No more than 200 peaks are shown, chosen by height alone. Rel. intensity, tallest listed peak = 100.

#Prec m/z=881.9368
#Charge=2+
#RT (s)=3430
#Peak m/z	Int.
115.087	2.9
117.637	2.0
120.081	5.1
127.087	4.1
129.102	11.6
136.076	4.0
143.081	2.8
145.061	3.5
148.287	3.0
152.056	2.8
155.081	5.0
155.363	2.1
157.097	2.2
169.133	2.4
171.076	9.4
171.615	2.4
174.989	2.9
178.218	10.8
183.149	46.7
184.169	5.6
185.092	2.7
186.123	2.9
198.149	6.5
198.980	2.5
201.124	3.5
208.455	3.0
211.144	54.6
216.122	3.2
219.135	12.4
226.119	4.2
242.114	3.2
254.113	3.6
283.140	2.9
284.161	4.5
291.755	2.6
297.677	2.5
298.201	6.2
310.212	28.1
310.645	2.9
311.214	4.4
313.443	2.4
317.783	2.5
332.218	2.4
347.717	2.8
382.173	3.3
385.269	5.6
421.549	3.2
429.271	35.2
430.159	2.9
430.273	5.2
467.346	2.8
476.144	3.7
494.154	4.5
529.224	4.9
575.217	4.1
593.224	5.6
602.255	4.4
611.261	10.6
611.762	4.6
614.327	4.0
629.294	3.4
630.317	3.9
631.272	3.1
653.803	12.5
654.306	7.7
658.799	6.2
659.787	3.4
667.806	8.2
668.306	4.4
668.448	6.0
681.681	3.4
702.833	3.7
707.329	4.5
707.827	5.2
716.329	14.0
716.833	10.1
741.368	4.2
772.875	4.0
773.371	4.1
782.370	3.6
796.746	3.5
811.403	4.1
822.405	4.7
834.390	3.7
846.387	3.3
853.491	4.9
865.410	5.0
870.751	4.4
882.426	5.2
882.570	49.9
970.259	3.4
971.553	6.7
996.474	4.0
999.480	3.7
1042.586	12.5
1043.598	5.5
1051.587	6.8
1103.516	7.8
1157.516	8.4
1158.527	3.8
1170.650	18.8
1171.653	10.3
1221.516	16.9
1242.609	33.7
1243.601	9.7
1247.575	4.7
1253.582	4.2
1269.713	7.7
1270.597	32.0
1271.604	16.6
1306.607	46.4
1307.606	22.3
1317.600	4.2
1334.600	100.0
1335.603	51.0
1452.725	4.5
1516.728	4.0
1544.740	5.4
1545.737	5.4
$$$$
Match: SGSDM(+15.99)VQAERSGIPIVT
Posterior probability: 99%
Lower-ranked matches: none
PTMs: oxidation on M5; Chemical formula: C72H123N21O28S; Theoretical neutral mass: 1761.8567 Da; Precursor error: +1.3 ppm; Share of listed intensity explained: 54%; Bond coverage: 10 of 16; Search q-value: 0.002
Peaks accounted for:
b13+	1334.600
b13+ M+1	1335.603
a13+	1306.607
y4+	429.271
b13-CH4SO+	1270.597
int. PIV	310.212
a13+ M+1	1307.606
y11+	1170.650
b12+	1221.516
b13-CH4SO+ M+1	1271.604
b14++	716.329
y10+	1042.586
y2+	219.135
b12++	611.261
y11+ M+1	1171.653
b14++ M+1	716.833
b12-CH4SO+	1157.516
b13++	667.806
y12+	1269.713
y9+	971.553
b13-H2O++	658.799
b6+	593.224
y10+ M+1	1043.598
b15+ M+1	1545.737
b15+	1544.740
y4+ M+1	430.273
b14-H2O++ M+1	707.827
b6-CH4SO+	529.224
b16++	822.405
b12++ M+1	611.762
b5+	494.154
b14-H2O++	707.329
b12-H2O++	602.255
b13++ M+1	668.306
int. PIV M+1	311.214
b15++ M+1	773.371
b6-H2O+	575.217
b15++	772.875
b12-CH4SO+ M+1	1158.527
b5-H2O+	476.144
b2+	145.061
y2-H2O+	201.124
b5-CH4SO+	430.159
y3+	332.218

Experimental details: The sample under study is from Homo sapiens. Conditions of this sample: extract: HLA-I bound peptides (immunoprecipitation). The spectra come from peptides that were not subjected to protease digestion. The mass spectrometer used was Orbitrap Fusion Lumos, with HCD as the fragmentation method.